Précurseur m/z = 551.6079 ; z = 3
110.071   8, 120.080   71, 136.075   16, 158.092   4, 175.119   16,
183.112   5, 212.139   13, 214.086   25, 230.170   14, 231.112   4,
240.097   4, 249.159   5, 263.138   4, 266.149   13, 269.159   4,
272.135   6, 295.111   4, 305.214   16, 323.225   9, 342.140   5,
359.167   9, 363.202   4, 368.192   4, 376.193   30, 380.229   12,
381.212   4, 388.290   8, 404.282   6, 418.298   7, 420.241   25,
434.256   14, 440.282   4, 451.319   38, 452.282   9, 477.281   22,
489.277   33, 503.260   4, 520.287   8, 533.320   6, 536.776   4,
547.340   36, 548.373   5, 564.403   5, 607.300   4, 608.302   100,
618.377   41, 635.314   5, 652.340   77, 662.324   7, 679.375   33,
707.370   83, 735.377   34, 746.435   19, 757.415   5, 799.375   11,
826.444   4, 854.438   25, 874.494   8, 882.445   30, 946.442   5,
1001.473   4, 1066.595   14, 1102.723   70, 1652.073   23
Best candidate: [TMTpro]-DMGVFM[Oxidation]YISNR
Confidence in the match: 99%
Modified residues: a TMTpro tag on the N-terminus and oxidation on M6
Precursor error: -0.3 ppm
Bonds covered: 8 of 10
Neutral mass: 1651.802 Da
Stretches of unproven order: M2-G3, S9-N10
Fragment annotation:
b3	608.30
b4	707.37
y5	652.34
F immonium	120.08
y6-64	735.38
a4	679.38
y4	489.28
y3	376.19
y7-64	882.45
b1	420.24
b5	854.44
Y immonium	136.08
tag ion	305.21
y1	175.12
y6	799.38
y3-17	359.17
y2-17	272.14
y7	946.44
y5-17	635.31
a5	826.44
b6	1001.47
FM[Oxidation] internal	295.11
y1-17	158.09

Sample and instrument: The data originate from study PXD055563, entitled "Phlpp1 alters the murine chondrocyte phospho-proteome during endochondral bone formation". The specimen is from Mus musculus. Sample conditions: material: chondrocytes; extract: total protein (unenriched); fraction: 10. Digestion of the proteins employed trypsin. The instrument used was Orbitrap Fusion Lumos.